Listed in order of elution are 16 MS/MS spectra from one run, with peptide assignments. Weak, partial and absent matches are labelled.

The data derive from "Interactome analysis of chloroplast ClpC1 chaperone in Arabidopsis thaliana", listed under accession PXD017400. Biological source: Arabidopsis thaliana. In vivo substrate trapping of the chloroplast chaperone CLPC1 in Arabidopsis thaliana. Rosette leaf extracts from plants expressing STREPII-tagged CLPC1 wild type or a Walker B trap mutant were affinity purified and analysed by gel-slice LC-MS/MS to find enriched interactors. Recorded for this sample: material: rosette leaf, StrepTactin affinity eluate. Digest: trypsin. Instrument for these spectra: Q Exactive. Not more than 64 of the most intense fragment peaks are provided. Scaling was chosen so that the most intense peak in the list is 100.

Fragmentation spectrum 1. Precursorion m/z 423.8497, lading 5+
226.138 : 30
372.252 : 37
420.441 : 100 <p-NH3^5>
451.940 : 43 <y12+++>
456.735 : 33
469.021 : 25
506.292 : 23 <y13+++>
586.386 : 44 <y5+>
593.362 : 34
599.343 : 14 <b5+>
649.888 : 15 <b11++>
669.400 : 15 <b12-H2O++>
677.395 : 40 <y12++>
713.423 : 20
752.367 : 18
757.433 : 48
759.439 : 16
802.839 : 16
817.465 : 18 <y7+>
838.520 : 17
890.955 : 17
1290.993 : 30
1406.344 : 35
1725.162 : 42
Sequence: DKLNKYGRPLLGC(+71.04)TIKPK (0.35)
Neutral mass: 2114.212 Da

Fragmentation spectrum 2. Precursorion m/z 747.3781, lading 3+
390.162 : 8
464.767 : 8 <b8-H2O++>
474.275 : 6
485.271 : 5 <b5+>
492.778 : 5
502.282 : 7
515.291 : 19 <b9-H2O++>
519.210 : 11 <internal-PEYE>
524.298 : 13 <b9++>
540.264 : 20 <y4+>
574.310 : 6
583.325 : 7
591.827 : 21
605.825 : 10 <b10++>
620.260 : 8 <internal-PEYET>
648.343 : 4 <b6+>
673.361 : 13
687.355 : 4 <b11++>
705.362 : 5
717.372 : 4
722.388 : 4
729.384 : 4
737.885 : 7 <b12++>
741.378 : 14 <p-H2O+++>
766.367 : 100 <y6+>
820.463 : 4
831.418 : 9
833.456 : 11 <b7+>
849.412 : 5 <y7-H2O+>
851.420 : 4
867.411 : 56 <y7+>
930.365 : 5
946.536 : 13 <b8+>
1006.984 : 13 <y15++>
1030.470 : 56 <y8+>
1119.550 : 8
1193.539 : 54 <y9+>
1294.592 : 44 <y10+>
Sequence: AGVKEYK(+57.02)LTYYTPEYETK (0.55); else AGVK(+57.02)EYKLTYYTPEYETK (0.10)
Neutral mass: 2239.112 Da

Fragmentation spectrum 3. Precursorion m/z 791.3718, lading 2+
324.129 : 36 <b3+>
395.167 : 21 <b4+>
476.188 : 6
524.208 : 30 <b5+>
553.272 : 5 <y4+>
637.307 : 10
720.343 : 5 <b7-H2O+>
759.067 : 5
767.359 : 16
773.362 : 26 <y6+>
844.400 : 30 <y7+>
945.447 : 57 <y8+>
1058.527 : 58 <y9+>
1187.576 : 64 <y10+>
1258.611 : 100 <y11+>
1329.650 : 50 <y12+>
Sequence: (+27.99)-SHAAELTAGYYNTR (0.85); else S(+27.99)HAAELTAGYYNTR (0.05)
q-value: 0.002
Neutral mass: 1580.729 Da

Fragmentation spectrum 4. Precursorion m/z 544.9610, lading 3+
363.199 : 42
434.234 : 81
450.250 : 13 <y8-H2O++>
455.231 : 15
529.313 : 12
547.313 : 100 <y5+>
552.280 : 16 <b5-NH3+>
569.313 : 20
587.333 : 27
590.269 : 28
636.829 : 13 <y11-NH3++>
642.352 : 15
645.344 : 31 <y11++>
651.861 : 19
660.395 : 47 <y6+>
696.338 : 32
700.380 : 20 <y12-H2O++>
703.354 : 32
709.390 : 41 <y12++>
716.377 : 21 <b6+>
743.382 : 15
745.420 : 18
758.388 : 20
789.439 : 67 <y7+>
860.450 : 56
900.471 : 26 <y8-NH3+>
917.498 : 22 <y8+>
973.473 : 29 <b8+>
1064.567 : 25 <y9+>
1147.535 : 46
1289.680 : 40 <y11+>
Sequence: TNKPQFQEIIAS(+27.99)TK (0.50); else TNKPQFQEIIAST(+27.99)K (0.35)
Neutral mass: 1631.861 Da

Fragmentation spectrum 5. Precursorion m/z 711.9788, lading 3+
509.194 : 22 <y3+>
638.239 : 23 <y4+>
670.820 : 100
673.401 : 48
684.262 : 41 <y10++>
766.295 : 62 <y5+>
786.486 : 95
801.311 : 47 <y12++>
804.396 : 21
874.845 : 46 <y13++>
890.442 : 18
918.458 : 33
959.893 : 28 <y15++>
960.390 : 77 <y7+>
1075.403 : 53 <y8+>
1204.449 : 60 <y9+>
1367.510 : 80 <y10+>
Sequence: SKGLFSFYEDGHQEC(+57.02)C(+57.02)R(+14.02) (0.75); else SKGLFSFYEDGHQE(+14.02)C(+57.02)C(+57.02)R (0.10)
Neutral mass: 2132.915 Da

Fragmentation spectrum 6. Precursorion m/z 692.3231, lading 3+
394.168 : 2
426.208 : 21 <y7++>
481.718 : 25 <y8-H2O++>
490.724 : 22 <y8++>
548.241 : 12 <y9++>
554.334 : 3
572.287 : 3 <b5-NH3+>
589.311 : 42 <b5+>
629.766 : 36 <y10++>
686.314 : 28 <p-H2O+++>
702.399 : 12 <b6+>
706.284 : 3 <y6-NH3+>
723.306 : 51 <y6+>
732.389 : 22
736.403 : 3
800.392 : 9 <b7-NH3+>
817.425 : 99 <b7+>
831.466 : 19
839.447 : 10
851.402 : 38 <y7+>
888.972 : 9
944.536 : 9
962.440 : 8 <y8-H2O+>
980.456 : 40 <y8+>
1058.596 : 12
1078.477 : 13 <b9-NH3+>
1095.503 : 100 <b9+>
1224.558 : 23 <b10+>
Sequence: RIGFDLDYDEKD(-18.01)SSYNR (0.25); else RIGFDLDYDEKDSS(-18.01)YNR (0.05); else RIGFDLDYDEKDS(-18.01)SYNR (0.05)
Neutral mass: 2073.947 Da

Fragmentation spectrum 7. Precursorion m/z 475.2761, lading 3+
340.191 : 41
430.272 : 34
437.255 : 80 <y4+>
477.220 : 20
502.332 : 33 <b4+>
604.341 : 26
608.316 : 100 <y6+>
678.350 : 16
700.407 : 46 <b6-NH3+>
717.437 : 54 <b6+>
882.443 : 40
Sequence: KIIFTNVGNPHAL (0.90)
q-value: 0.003
Neutral mass: 1422.806 Da

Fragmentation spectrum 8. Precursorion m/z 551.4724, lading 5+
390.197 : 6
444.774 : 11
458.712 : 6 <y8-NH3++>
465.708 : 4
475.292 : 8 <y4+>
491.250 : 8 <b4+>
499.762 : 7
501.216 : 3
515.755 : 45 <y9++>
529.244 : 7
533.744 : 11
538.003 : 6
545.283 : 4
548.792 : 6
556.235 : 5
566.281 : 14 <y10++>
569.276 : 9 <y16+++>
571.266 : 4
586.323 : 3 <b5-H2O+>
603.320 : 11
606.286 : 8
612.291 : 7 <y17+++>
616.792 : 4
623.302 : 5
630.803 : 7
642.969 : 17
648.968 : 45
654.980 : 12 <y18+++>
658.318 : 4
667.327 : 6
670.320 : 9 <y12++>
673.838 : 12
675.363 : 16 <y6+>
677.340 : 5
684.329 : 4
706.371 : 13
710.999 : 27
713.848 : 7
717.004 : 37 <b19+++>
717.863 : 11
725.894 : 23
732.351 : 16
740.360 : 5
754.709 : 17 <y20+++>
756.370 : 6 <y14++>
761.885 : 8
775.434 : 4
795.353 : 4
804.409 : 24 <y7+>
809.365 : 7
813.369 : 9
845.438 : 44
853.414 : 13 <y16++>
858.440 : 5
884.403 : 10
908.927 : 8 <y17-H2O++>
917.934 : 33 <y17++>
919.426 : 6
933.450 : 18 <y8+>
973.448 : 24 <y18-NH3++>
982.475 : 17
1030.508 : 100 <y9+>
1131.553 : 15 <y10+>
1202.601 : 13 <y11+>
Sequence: TLEFLWQEGHTAHATPEEAEKEAK as its M+1 isotope (0.98)
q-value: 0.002
Neutral mass: 2752.326 Da (M+1 peak)

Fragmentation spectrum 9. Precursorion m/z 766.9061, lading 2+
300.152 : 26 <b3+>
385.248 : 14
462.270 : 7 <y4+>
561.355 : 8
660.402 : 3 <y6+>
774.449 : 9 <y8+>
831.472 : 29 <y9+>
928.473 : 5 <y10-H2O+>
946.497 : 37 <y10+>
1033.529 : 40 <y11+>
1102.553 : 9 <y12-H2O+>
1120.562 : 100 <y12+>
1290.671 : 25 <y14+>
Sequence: LEGISSN(+0.98)GGGVVSLSR (0.99)
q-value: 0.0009
Neutral mass: 1531.798 Da

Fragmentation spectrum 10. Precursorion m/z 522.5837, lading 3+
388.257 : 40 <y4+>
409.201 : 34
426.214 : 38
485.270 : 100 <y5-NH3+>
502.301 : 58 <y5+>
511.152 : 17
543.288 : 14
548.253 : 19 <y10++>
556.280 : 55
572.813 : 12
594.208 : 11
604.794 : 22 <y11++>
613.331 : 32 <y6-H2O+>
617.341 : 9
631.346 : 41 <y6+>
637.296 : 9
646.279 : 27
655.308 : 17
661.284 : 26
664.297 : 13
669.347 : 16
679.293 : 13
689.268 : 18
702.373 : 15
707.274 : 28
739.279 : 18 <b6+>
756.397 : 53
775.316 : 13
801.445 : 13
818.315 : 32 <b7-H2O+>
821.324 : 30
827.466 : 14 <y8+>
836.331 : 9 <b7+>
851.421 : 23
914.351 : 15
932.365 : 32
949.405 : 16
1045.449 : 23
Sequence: EVELEDPVENIGAK, carrying an aluminium ion in place of three protons (+23.958 Da) at an undetermined site (0.90)
Neutral mass: 1564.729 Da

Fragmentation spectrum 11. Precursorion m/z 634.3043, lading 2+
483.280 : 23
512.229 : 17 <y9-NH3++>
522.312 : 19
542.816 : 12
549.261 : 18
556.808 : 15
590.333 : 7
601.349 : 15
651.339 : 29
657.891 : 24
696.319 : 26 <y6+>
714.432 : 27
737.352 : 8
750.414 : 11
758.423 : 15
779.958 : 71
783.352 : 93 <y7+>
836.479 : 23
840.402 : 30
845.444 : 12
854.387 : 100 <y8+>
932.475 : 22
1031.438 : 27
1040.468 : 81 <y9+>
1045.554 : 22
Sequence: LNWASFS(+27.99)TGEK (0.30); else INWASFS(+27.99)TGEK (0.30); else LNWASFST(+27.99)GEK (0.20)
Neutral mass: 1266.594 Da

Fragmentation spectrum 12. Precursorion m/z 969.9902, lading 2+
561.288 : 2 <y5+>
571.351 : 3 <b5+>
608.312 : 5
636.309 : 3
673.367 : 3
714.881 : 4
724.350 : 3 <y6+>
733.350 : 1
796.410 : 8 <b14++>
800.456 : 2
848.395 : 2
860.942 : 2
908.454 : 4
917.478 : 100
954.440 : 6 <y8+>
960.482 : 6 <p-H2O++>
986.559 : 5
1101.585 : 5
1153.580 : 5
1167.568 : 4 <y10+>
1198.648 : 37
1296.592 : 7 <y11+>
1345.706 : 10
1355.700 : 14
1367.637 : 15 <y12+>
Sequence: KTLDIAENVTEYVDEAK as its M+1 isotope (0.90)
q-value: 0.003
Neutral mass: 1937.966 Da (M+1 peak)

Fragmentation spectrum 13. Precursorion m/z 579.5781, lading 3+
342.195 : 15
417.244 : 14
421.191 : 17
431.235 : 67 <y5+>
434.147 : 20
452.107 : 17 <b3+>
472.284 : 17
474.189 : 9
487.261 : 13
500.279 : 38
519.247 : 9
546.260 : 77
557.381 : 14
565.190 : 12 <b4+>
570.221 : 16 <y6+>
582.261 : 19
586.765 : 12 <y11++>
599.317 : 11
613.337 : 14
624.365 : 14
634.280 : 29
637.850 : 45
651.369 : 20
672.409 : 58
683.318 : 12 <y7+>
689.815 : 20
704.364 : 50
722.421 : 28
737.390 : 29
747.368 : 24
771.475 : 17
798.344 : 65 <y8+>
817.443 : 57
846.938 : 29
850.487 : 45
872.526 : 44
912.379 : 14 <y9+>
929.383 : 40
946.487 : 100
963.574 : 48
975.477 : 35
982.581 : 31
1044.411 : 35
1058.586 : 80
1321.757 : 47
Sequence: MC(+57.02)C(+57.02)LFINDLDAGAGR with an aluminium ion in place of three protons (+23.958 Da); the site is not settled (0.90)
Neutral mass: 1735.712 Da

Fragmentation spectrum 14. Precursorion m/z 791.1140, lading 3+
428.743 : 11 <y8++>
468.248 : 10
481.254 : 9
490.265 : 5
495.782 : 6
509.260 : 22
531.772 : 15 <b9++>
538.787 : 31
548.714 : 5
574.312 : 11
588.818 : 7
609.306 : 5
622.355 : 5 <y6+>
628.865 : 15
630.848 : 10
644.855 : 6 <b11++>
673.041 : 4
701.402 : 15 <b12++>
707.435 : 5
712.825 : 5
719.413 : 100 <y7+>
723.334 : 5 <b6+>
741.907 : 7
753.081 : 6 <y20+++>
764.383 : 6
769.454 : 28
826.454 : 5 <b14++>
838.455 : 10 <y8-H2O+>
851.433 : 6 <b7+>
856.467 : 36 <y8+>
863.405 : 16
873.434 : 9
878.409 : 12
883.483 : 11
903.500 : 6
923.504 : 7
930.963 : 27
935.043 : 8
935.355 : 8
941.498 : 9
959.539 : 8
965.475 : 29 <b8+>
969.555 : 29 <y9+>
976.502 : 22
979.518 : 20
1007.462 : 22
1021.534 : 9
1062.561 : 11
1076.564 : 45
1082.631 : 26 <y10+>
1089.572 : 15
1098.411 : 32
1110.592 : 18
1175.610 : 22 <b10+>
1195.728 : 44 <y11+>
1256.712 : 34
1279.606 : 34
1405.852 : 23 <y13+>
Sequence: LLEM(+15.99)GYKNPILLLHPLGGFTK as its M+1 isotope (0.99)
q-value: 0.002
Neutral mass: 2370.320 Da (M+1 peak)

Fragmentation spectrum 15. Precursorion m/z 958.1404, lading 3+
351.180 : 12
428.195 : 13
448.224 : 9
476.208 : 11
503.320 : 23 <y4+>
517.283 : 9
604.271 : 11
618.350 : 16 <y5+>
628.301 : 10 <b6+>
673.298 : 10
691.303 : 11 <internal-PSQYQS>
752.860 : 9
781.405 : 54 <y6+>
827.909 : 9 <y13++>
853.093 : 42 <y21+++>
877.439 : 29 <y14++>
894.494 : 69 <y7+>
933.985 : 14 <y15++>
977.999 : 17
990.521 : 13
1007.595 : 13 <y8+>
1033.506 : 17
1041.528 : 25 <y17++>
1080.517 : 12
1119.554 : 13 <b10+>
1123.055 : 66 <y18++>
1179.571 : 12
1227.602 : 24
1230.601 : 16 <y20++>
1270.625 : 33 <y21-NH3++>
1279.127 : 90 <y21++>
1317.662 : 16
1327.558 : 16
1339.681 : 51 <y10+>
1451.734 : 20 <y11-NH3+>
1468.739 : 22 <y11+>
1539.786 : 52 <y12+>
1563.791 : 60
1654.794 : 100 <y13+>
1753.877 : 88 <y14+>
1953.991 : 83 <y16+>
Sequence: LSDPSQYQSIVDAEW(+31.99)NIIYDKLDK (0.85)
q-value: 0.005
Neutral mass: 2871.399 Da

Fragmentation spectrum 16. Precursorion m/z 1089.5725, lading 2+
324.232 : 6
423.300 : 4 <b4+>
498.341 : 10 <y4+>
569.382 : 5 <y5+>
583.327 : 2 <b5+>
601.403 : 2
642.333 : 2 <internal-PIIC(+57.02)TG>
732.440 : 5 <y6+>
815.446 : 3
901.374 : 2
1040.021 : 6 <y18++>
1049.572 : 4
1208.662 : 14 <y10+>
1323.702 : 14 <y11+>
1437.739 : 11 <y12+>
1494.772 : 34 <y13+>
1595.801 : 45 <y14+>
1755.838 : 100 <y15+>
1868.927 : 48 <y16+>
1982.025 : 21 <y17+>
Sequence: VPIIC(+57.02)TGNDFS(+27.99)TLYAPLIR (0.50); else VPIIC(+57.02)TGNDFST(+27.99)LYAPLIR (0.35)
Neutral mass: 2177.130 Da